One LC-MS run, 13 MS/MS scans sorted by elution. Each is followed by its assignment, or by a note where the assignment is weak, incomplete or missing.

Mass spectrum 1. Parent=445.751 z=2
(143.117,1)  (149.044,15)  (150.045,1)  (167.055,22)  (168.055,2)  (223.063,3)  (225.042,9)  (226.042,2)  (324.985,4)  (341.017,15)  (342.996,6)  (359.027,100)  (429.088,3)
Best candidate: AVQVTTGSK
Chance of being right: 0.60
Identified fragments: a2 143.117

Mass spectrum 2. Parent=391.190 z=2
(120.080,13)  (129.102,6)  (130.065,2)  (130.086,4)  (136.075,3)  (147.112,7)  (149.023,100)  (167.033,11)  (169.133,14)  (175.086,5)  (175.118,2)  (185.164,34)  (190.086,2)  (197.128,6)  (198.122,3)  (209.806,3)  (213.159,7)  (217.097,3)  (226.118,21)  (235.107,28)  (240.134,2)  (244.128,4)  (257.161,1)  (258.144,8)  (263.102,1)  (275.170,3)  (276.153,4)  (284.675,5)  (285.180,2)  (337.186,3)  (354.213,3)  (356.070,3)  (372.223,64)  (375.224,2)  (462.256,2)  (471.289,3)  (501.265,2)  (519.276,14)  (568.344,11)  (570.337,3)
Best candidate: DFGSVEK
Chance of being right: 0.99
Identified fragments: y1 147.112 | y2 276.153 | y3 375.224 | y4 462.256 | y5 519.276 | b2 263.102 | y1-H2O 129.102 | y1-NH3 130.086 | y2-H2O 258.144 | y5-H2O 501.265 | a2 235.107 | int GSV-H2O 226.118 | int GSV 244.128 | imm(F) 120.080

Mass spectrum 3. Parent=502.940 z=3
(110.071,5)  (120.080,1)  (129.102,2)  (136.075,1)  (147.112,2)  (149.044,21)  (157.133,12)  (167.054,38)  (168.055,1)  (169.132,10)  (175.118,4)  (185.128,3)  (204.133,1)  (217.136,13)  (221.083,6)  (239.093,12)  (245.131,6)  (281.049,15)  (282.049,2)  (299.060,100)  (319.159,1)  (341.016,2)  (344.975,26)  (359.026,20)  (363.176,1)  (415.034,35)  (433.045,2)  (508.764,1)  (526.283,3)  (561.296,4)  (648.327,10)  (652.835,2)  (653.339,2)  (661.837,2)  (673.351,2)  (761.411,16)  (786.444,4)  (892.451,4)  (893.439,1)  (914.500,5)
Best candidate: AIEAAHQLQEQLR
Chance of being right: 0.90
Identified fragments: y1 175.118 | y5 673.351 | y6 786.444 | y7 914.500 | y8++ 526.283 | y11++ 661.837 | b2 185.128 | y11-H2O++ 652.835 | a2 157.133 | imm(H) 110.071 | y11-H2O++ isotope 653.339

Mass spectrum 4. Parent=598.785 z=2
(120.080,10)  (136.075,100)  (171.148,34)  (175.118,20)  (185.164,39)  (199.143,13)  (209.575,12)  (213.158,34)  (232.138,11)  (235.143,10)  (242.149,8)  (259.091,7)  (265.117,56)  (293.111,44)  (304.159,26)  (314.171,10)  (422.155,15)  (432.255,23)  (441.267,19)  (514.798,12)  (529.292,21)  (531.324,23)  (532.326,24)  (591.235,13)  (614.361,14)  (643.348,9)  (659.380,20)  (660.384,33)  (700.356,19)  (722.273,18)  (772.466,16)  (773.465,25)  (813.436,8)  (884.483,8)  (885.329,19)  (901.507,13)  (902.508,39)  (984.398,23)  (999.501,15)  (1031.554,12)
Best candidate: LVVYMGDDER
Chance of being right: 0.99
Identified fragments: y1 175.118 | y2 304.159 | y5 591.235 | y6 722.273 | y7 885.329 | y8 984.398 | b2 213.158 | a2 185.164 | imm(Y) 136.075

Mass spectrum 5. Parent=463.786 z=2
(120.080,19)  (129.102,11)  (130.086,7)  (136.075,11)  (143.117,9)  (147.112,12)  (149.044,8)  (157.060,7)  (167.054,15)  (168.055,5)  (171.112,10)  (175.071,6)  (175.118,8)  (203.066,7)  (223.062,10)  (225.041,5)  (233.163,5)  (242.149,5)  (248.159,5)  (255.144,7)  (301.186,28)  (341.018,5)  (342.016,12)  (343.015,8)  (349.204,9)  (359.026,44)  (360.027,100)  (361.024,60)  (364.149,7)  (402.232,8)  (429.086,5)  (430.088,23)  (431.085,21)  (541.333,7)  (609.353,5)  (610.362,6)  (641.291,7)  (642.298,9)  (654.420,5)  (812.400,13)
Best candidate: LGLQLTPGK
Chance of being right: 0.90
Identified fragments: y1 147.112 | y3 301.186 | y4 402.232 | b2 171.112 | y1-H2O 129.102 | y1-NH3 130.086 | b6-NH3 609.353 | a2 143.117

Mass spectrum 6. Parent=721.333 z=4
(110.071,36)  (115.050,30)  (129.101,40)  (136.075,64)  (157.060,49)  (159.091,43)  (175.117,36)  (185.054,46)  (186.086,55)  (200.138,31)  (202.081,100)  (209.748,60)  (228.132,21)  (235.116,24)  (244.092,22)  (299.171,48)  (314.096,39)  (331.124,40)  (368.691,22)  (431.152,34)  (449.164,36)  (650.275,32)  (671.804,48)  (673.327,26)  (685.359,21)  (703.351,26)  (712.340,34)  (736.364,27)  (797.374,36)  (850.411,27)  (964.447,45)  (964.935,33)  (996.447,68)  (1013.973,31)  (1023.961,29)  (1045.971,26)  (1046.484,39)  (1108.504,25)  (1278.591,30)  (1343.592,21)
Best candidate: SNEYANLVGGDKYEPHEENPM(+15.99)LGFR
Chance of being right: 0.90
Identified fragments: y1 175.117 | y6 736.364 | y6++ 368.691 | y7 850.411 | y9 1108.504 | y11++ 671.804 | y17++ 996.447 | y18++ 1045.971 | b2 202.081 | b3 331.124 | y17-CH4SO++ 964.447 | y18-CH4SO++ 1013.973 | b2-NH3 185.054 | b3-NH3 314.096 | int ANL 299.171 | imm(H) 110.071 | imm(Y) 136.075

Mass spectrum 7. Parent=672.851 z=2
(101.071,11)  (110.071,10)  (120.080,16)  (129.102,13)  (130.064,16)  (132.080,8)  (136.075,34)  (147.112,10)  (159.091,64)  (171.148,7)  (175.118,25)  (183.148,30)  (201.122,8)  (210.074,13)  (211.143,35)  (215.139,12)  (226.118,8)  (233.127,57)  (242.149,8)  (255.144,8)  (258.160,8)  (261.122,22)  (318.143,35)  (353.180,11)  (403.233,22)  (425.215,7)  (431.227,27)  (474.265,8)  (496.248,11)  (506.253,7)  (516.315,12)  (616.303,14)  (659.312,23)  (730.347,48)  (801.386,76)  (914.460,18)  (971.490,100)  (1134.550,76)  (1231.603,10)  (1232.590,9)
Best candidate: LPYGLAAYAYSR
Chance of being right: 0.99
Identified fragments: y1 175.118 | y3 425.215 | y4 496.248 | y5 659.312 | y6 730.347 | y7 801.386 | y8 914.460 | y9 971.490 | y10 1134.550 | y11 1231.603 | y11++ 616.303 | b2 211.143 | b4 431.227 | a2 183.148 | a4 403.233 | int PY-CO 233.127 | int GLA 242.149 | int PY 261.122 | int PYG 318.143 | imm(Y) 136.075

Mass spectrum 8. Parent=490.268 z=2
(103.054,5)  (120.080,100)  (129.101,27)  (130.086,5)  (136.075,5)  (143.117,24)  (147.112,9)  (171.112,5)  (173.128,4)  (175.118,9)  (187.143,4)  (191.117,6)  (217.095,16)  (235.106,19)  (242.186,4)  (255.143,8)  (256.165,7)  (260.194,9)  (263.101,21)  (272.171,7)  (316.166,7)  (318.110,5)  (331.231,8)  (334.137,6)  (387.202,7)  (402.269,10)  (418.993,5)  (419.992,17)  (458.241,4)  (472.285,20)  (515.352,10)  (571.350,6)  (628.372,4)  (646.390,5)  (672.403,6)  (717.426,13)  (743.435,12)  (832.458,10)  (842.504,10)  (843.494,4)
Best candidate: FDAMLAALK
Chance of being right: 0.99
Identified fragments: y1 147.112 | y2 260.194 | y3 331.231 | y4 402.269 | y5 515.352 | y6 646.390 | y7 717.426 | y8 832.458 | b2 263.101 | b3 334.137 | y1-H2O 129.101 | y1-NH3 130.086 | y2-H2O 242.186 | a2 235.106 | int LAA 256.165 | int AML 316.166 | int DAM 318.110 | int AMLA 387.202 | imm(F) 120.080

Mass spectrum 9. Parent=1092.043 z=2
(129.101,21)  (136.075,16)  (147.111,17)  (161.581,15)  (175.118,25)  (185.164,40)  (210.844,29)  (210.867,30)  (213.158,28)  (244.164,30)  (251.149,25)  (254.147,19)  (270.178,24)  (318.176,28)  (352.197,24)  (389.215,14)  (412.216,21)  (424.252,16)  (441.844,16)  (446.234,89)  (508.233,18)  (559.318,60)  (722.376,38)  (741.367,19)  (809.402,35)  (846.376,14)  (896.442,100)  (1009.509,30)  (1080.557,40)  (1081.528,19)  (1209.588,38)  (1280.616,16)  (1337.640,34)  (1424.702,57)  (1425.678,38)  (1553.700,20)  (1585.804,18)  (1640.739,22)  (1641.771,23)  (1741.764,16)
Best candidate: VIGTATSESGAEAISSYLGANGK
Chance of being right: 0.99
Identified fragments: y1 147.111 | y3 318.176 | y4 389.215 | y5 446.234 | y6 559.318 | y7 722.376 | y8 809.402 | y9 896.442 | y10 1009.509 | y11 1080.557 | y12 1209.588 | y13 1280.616 | y14 1337.640 | y15 1424.702 | y17 1640.739 | b2 213.158 | b3 270.178 | y1-H2O 129.101 | b5-H2O 424.252 | b8-H2O 741.367 | a2 185.164 | imm(Y) 136.075

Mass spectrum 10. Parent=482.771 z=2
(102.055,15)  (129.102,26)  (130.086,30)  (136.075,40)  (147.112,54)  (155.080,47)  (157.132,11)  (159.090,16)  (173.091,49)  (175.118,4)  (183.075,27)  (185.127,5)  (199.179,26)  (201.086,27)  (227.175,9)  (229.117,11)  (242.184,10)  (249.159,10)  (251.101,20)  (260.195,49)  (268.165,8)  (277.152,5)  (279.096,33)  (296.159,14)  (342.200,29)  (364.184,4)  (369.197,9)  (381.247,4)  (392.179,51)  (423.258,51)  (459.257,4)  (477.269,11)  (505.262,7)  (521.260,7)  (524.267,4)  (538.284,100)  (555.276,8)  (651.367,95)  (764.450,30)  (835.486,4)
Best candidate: EALLDYLK
Chance of being right: 0.99
Identified fragments: y1 147.112 | y2 260.195 | y3 423.258 | y4 538.284 | y5 651.367 | y6 764.450 | y7 835.486 | b2 201.086 | y1-H2O 129.102 | y1-NH3 130.086 | y2-H2O 242.184 | y4-NH3 521.260 | b2-H2O 183.075 | b3-H2O 296.159 | b5-H2O 524.267 | a1 102.055 | a2 173.091 | int AL-CO 157.132 | int AL 185.127 | int LL-CO 199.179 | int LL 227.175 | int LD 229.117 | int YL-CO 249.159 | int DY-CO 251.101 | int YL 277.152 | int DY 279.096 | int LLD 342.200 | int LDY 392.179 | int LLDY 505.262 | imm(Y) 136.075

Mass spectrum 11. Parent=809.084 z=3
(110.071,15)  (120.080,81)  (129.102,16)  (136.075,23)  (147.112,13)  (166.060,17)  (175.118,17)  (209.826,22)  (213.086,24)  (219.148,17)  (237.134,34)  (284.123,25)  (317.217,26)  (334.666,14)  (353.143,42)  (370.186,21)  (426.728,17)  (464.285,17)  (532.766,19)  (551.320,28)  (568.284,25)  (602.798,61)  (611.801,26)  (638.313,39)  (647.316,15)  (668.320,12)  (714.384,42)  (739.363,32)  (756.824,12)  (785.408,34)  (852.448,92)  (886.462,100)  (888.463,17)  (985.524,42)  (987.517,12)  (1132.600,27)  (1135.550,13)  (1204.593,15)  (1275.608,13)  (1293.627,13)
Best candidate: VHFFHALPDASAFVTAYSFGIK
Chance of being right: 0.50
Not ruled out: VHFFHALPDASAFVTAYSFGLK [0.50]
Identified fragments for the leading candidate: y1 147.112 | y3 317.217 | y4 464.285 | y5 551.320 | y6 714.384 | y7 785.408 | y8 886.462 | y9 985.524 | y10 1132.600 | b2 237.134 | b5 668.320 | b5++ 334.666 | b6 739.363 | b6++ 370.186 | b7 852.448 | b7++ 426.728 | b9++ 532.766 | b10 1135.550 | b10++ 568.284 | b11++ 611.801 | b12 1293.627 | b12++ 647.316 | y1-H2O 129.102 | b11-H2O 1204.593 | b11-H2O++ 602.798 | b12-H2O 1275.608 | b12-H2O++ 638.313 | int PD 213.086 | int PDA 284.123 | imm(H) 110.071 | imm(F) 120.080 | imm(Y) 136.075

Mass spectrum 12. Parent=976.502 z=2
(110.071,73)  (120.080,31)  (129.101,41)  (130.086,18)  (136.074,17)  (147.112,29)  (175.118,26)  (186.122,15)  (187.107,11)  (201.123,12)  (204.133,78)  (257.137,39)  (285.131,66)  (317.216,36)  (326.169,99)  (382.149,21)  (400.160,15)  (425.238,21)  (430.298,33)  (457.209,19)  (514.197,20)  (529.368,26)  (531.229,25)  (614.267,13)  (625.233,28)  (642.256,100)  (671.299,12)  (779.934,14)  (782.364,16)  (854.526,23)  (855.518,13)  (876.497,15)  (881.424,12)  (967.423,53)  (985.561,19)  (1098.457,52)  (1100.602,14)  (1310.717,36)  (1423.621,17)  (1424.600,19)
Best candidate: HFDNQPIDMPLDVLLGK
Chance of being right: 0.99
Identified fragments: y1 147.112 | y2 204.133 | y3 317.216 | y4 430.298 | y5 529.368 | y8 854.526 | y9 985.561 | y10 1100.602 | y12 1310.717 | b2 285.131 | b3 400.160 | b4 514.197 | b5 642.256 | b8 967.423 | b9 1098.457 | b12 1423.621 | y1-H2O 129.101 | y1-NH3 130.086 | y2-H2O 186.122 | y2-NH3 187.107 | b3-H2O 382.149 | b5-NH3 625.233 | a2 257.137 | a5 614.267 | int PID 326.169 | int PLDV 425.238 | int PIDM 457.209 | imm(H) 110.071 | imm(F) 120.080

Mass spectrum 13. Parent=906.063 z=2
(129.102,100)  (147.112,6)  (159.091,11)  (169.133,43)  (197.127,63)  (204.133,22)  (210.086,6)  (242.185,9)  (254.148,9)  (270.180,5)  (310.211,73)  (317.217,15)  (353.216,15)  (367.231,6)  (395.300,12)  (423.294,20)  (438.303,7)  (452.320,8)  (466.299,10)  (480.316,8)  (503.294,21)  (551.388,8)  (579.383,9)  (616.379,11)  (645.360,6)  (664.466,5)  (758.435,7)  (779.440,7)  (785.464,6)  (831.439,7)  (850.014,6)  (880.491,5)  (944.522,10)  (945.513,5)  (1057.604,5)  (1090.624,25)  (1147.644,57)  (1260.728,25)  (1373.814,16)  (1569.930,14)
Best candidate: IKPVLLGPLTYLWLGK
Chance of being right: 0.99
Identified fragments: y1 147.112 | y2 204.133 | y3 317.217 | y4 503.294 | y5 616.379 | y6 779.440 | y7 880.491 | y9 1090.624 | y10 1147.644 | y11 1260.728 | y12 1373.814 | y14 1569.930 | y14++ 785.464 | b2 242.185 | b4 438.303 | b5 551.388 | b6 664.466 | y1-H2O 129.102 | int PVL 310.211 | int PVLL 423.294 | int PVLLG 480.316 | imm(W) 159.091

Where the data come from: enzyme=trypsin. Tandem mass spectra were obtained on Q Exactive HF-X.